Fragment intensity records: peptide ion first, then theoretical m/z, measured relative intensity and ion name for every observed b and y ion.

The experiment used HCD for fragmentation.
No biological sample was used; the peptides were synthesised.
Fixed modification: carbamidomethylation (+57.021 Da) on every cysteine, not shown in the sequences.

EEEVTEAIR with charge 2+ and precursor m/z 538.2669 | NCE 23
[175.119, 10] <y1> / [259.092, 11] <b2> / [288.203, 7] <y2> / [295.169, 3] <y5++> / [344.703, 3] <y6++> / [359.240, 19] <y3> / [388.135, 8] <b3> / [409.224, 3] <y7++>
[487.203, 3] <b4> / [488.283, 25] <y4> / [589.330, 100] <y5> / [688.399, 21] <y6> / [817.441, 25] <y7>

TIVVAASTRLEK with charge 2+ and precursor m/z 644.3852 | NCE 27
[147.113, 11] <y1> / [215.139, 82] <b2> / [276.155, 3] <y2> / [314.207, 68] <b3> / [413.276, 22] <b4> / [438.251, 7] <y8++> / [484.313, 9] <b5> / [487.785, 30] <y9++>
[537.319, 85] <y10++> / [545.341, 2] <y4> / [593.861, 2] <y11++> / [646.388, 6] <y5> / [733.420, 32] <y6> / [804.457, 53] <y7> / [875.495, 100] <y8> / [899.531, 3] <b9>
[974.563, 76] <y9> / [1012.615, 3] <b10> / [1073.631, 51] <y10> / [1141.658, 11] <b11>

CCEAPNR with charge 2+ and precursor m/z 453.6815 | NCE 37
[175.119, 68] <y1> / [321.069, 15] <b2> / [386.215, 100] <y3> / [450.111, 12] <b3> / [457.252, 99] <y4> / [586.294, 82] <y5> / [746.325, 37] <y6>

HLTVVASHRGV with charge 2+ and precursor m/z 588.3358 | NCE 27
[251.150, 100] <b2> / [331.209, 2] <y3> / [352.198, 12] <b3> / [451.266, 8] <b4> / [463.264, 1] <y9++> / [468.268, 4] <y4> / [501.286, 6] <b9++> / [519.806, 13] <y10++>
[529.796, 3] <b10++> / [550.335, 8] <b5> / [555.300, 10] <y5> / [621.372, 5] <b6> / [626.337, 21] <y6> / [708.404, 2] <b7> / [725.405, 22] <y7> / [824.474, 17] <y8>
[925.521, 94] <y9> / [1038.605, 15] <y10>

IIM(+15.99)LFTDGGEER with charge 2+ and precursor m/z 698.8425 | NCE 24
[175.119, 5] <y1> / [227.175, 32] <b2> / [304.162, 7] <y2> / [374.211, 92] <b3> / [433.204, 2] <y3> / [455.699, 1] <y8++> / [487.295, 31] <b4> / [490.226, 6] <y4>
[547.247, 28] <y5> / [585.758, 86] <y10++> / [634.363, 17] <b5> / [642.300, 28] <y11++> / [662.274, 32] <y6> / [735.411, 6] <b6> / [763.322, 97] <y7> / [850.438, 3] <b7>
[910.390, 100] <y8> / [964.481, 1] <b9> / [1023.474, 79] <y9> / [1093.523, 2] <b10> / [1170.510, 66] <y10> / [1222.566, 1] <b11> / [1283.594, 3] <y11>

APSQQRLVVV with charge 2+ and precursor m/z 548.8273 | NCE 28
[118.086, 8] <y1> / [169.097, 15] <b2> / [217.155, 44] <y2> / [256.129, 5] <b3> / [316.223, 2] <y3> / [334.677, 4] <b6++> / [384.188, 4] <b4> / [391.219, 33] <b7++>
[429.307, 1] <y4> / [440.754, 100] <b8++> / [464.782, 1] <y8++> / [490.288, 66] <b9++> / [512.246, 3] <b5> / [513.309, 57] <y9++> / [585.408, 7] <y5> / [668.347, 6] <b6>
[713.467, 14] <y6> / [781.432, 17] <b7> / [841.525, 10] <y7> / [880.500, 71] <b8> / [928.557, 49] <y8> / [979.568, 14] <b9> / [1025.610, 4] <y9>

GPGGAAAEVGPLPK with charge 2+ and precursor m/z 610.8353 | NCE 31
[147.113, 7] <y1> / [155.081, 41] <b2> / [212.103, 36] <b3> / [244.166, 100] <y2> / [269.124, 32] <b4> / [340.162, 72] <b5> / [357.250, 3] <y3> / [405.740, 1] <y8++>
[411.199, 43] <b6> / [454.302, 15] <y4> / [482.236, 14] <b7> / [505.287, 1] <y11++> / [511.324, 53] <y5> / [582.325, 47] <y13++> / [610.392, 35] <y6> / [710.347, 10] <b9>
[739.435, 33] <y7> / [767.368, 6] <b10> / [810.472, 72] <y8> / [881.509, 87] <y9> / [952.546, 28] <y10> / [977.505, 13] <b12> / [1009.568, 23] <y11> / [1066.589, 60] <y12>
[1074.558, 1] <b13>

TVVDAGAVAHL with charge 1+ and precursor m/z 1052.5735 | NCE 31
[201.123, 16] <b2> / [269.161, 100] <y2> / [340.198, 72] <y3> / [415.219, 15] <b4> / [439.266, 32] <y4> / [543.277, 20] <b6> / [567.325, 17] <y6> / [614.314, 62] <b7>
[638.362, 44] <y7> / [713.383, 25] <b8> / [753.389, 21] <y8> / [784.420, 26] <b9> / [852.457, 28] <y9> / [921.479, 45] <b10>

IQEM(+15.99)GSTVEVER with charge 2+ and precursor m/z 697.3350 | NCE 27
[175.119, 10] <y1> / [242.150, 74] <b2> / [304.162, 15] <y2> / [371.193, 22] <b3> / [403.230, 17] <y3> / [512.242, 4] <y9++> / [518.228, 10] <b4> / [532.273, 29] <y4>
[575.249, 3] <b5> / [576.764, 10] <y10++> / [631.341, 18] <y5> / [640.793, 20] <y11++> / [662.281, 1] <b6> / [732.389, 23] <y6> / [819.421, 18] <y7> / [862.398, 2] <b8>
[876.442, 61] <y8> / [991.440, 1] <b9> / [1023.478, 39] <y9> / [1090.509, 1] <b10> / [1152.520, 100] <y10> / [1280.579, 1] <y11>

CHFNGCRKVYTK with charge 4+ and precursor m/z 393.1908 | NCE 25
[147.113, 33] <y1> / [248.160, 26] <y2> / [280.108, 12] <b4++> / [298.097, 64] <b2> / [411.224, 42] <y3> / [424.889, 46] <y10+++> / [470.575, 100] <y11+++> / [475.217, 19] <b11+++>
[477.763, 19] <y7++> / [506.274, 42] <y8++> / [510.292, 13] <y4> / [530.732, 12] <b8++> / [563.295, 31] <y9++>

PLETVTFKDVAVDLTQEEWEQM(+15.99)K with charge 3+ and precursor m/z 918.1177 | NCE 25
[147.113, 18] <y1> / [211.144, 29] <b2> / [294.148, 27] <y2> / [340.187, 37] <b3> / [422.207, 38] <y3> / [441.234, 15] <b4> / [516.274, 6] <b9++> / [540.303, 29] <b5>
[551.249, 58] <y4> / [562.240, 13] <y8++> / [565.808, 9] <b10++> / [601.327, 20] <b11++> / [612.764, 24] <y9++> / [641.350, 15] <b6> / [650.861, 31] <b12++> / [669.306, 10] <y10++>
[708.374, 100] <b13++> / [726.819, 6] <y11++> / [737.329, 61] <y5> / [764.917, 44] <b14++> / [776.353, 4] <y12++> / [788.419, 15] <b7> / [815.440, 43] <b15++> / [866.371, 63] <y6>
[879.470, 19] <b16++> / [916.514, 6] <b8> / [943.991, 31] <b17++> / [982.967, 6] <y16++> / [995.414, 76] <y7> / [1008.512, 31] <b18++> / [1031.541, 6] <b9> / [1056.501, 3] <y17++>
[1101.552, 12] <b19++> / [1107.025, 17] <y18++> / [1123.472, 64] <y8> / [1130.609, 19] <b10> / [1156.559, 7] <y19++> / [1166.073, 15] <b20++> / [1201.646, 27] <b11> / [1207.083, 12] <y20++>
[1224.520, 61] <y9> / [1230.102, 4] <b21++> / [1271.604, 21] <y21++> / [1300.715, 31] <b12> / [1303.620, 3] <b22++> / [1328.147, 7] <y22++> / [1337.604, 11] <y10> / [1415.742, 21] <b13>
[1452.631, 28] <y11> / [1528.826, 17] <b14> / [1551.700, 5] <y12> / [1629.873, 9] <b15>

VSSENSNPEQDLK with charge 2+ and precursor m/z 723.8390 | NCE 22
[147.113, 16] <y1> / [187.108, 14] <b2> / [260.197, 17] <y2> / [274.140, 2] <b3> / [375.224, 16] <y3> / [403.182, 12] <b4> / [503.282, 10] <y4> / [517.225, 10] <b5>
[522.751, 3] <y9++> / [604.257, 7] <b6> / [630.789, 43] <y11++> / [632.325, 2] <y5> / [674.305, 31] <y12++> / [718.300, 28] <b7> / [729.378, 100] <y6> / [815.353, 1] <b8>
[843.421, 33] <y7> / [930.453, 30] <y8> / [944.396, 5] <b9> / [1044.496, 36] <y9> / [1072.454, 5] <b10> / [1173.538, 11] <y10> / [1187.481, 9] <b11> / [1260.570, 21] <y11>
[1300.565, 8] <b12> / [1347.602, 7] <y12>

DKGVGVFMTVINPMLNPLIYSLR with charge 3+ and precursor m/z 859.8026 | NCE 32
[175.119, 26] <y1> / [375.235, 4] <y3> / [400.219, 6] <b4> / [431.263, 8] <y7++> / [468.236, 6] <b9++> / [538.298, 26] <y4> / [556.309, 18] <b6> / [651.382, 24] <y5>
[658.873, 7] <y11++> / [764.466, 17] <y6> / [861.519, 100] <y7> / [935.466, 11] <b9> / [975.562, 77] <y8> / [1034.534, 26] <b10> / [1088.646, 50] <y9> / [1147.618, 10] <b11>
[1167.639, 5] <y21++> / [1261.661, 23] <b12> / [1316.740, 51] <y11> / [1430.782, 14] <y12>